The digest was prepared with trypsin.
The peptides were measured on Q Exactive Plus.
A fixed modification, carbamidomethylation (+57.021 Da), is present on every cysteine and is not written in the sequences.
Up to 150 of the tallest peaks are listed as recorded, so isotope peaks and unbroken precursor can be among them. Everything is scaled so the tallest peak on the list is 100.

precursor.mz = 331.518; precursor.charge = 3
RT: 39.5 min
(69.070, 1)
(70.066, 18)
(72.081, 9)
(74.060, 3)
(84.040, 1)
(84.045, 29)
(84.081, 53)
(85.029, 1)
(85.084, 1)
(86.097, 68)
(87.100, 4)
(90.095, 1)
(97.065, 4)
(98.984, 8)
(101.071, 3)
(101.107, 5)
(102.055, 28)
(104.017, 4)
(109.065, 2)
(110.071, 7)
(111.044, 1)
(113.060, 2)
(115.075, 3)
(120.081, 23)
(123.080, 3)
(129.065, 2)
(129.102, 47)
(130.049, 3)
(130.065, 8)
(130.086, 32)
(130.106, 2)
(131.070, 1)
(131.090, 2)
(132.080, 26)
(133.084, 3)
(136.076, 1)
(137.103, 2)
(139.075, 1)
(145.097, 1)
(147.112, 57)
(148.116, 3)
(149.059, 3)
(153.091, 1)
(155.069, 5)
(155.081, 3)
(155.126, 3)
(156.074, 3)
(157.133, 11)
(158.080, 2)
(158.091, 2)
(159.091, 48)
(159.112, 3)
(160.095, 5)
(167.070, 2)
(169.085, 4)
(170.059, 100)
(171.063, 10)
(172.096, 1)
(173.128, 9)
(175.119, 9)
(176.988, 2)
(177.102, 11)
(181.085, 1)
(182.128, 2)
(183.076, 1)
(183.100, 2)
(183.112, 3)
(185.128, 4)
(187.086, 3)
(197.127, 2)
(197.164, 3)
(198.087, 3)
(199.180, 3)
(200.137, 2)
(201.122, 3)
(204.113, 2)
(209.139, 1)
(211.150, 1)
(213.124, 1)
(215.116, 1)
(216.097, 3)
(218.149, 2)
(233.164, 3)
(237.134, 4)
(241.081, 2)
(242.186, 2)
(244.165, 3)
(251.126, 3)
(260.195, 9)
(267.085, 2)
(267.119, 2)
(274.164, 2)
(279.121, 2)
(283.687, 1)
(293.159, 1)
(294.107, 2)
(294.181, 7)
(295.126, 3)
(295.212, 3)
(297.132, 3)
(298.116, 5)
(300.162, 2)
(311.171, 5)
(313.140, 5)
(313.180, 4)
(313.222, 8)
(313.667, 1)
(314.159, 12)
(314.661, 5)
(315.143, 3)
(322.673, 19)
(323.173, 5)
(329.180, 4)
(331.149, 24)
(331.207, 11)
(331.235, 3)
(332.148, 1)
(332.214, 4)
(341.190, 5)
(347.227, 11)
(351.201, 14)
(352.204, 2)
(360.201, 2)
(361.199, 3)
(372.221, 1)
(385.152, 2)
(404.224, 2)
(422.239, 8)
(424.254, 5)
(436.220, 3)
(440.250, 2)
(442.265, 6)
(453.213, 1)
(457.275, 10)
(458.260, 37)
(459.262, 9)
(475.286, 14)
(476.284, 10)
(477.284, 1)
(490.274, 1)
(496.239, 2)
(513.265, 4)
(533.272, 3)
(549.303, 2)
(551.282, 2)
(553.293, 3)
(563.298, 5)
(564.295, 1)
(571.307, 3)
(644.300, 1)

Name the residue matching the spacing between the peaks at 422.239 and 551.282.
With a residue mass of 129.043, glutamate (E) matches the gap of 129.043.

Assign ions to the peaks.
y1 (147.112), y1 2+ (74.060), y2 (294.181), y3 (351.201), y4 (422.239), y5 (551.282), b2 (200.137), b3 (313.222), b4 (442.265), b5 (571.307), y1-H2O (129.102), y1-NH3 (130.086), y5-H2O (533.272), b2-H2O (182.128), b2-NH3 (183.112), b3-H2O (295.212), b4-H2O (424.254), b4-NH3 2+ (213.124), b5-H2O (553.293), a1 (101.107), imm(E-H2O) (84.045), imm(K-NH3) (84.081), imm(L/I) (86.097), imm(E) (102.055), imm(F) (120.081), imm(K-NH3) isotope (85.084), imm(L/I) isotope (87.100), y1-NH3 isotope (131.090), y1 isotope (148.116), y3 isotope (352.204)

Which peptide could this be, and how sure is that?
KALEEAGFK
Probability correct: 0.99
Other possibilities: none

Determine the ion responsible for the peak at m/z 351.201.
The ion at m/z 351.201 is y3, corresponding to the last 3 residues (GFK), charge 1+.

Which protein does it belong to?
Calpain-2 catalytic subunit (Capn2, O08529), residues 629 to 637.